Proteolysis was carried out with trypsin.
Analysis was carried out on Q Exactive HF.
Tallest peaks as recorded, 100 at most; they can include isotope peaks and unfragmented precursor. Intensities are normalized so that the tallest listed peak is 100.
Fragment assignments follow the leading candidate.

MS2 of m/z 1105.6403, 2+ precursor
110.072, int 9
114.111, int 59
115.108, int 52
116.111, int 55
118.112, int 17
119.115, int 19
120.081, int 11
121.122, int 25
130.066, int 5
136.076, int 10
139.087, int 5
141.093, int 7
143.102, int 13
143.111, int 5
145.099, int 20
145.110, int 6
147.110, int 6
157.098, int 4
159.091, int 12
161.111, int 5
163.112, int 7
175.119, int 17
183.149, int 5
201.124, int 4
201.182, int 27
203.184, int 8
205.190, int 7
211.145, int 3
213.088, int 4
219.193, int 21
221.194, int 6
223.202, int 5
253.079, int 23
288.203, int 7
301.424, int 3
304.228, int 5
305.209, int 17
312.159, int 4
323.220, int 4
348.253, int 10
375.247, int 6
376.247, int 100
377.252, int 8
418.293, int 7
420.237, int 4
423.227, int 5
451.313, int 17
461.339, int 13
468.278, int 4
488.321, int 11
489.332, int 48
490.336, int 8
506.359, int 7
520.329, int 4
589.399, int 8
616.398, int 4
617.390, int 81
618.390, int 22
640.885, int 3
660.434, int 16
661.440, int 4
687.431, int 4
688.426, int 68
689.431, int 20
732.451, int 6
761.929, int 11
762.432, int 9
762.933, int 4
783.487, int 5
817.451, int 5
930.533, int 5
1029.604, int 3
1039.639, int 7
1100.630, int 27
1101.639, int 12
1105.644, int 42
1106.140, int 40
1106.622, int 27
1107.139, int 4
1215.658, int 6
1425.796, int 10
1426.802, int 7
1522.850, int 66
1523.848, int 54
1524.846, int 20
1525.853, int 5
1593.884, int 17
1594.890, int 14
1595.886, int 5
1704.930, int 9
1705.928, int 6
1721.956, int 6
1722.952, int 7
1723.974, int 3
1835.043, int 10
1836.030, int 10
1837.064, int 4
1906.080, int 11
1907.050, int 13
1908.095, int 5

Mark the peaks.
175.119 y1+
288.203 y2+
488.321 y4+
817.451 y7+
930.533 y8+
1029.604 y9+
1100.630 y10+
1215.658 y11+
1425.796 y13+
761.929 y14++
1721.956 y16+
1835.043 y17+
376.247 b1+
489.332 b2+
617.390 b3+
688.426 b4+
1522.850 b12+
1593.884 b13+
1722.952 b14+
1704.930 b14-H2O+
1906.080 b16-NH3+
348.253 a1+
461.339 a2+
589.399 a3+
660.434 a4+
1105.644 precursor++
183.149 PI-CO internal
201.124 VT internal
211.145 PI internal
423.227 PPID internal
114.111 tag reporter
115.108 tag reporter
116.111 tag reporter
118.112 tag reporter
119.115 tag reporter
121.122 tag reporter
377.252 b1+ iso1
490.336 b2+ iso1
618.390 b3+ iso1
661.440 a4+ iso1
689.431 b4+ iso1
762.432 y14++ iso1
762.933 y14++ iso2
1101.639 y10+ iso1
1106.140 precursor++ iso1
1426.802 y13+ iso1
1523.848 b12+ iso1
1524.846 b12+ iso2
1525.853 b12+ iso3
1594.890 b13+ iso1
1595.886 b13+ iso2
1705.928 b14-H2O+ iso1

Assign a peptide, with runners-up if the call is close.
[+304.2054]-AIQAPPIDAVIEAEVTLR (99%)

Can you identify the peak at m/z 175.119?
The identity of the m/z 175.119 peak is y1+: the last residue (R), charge 1+.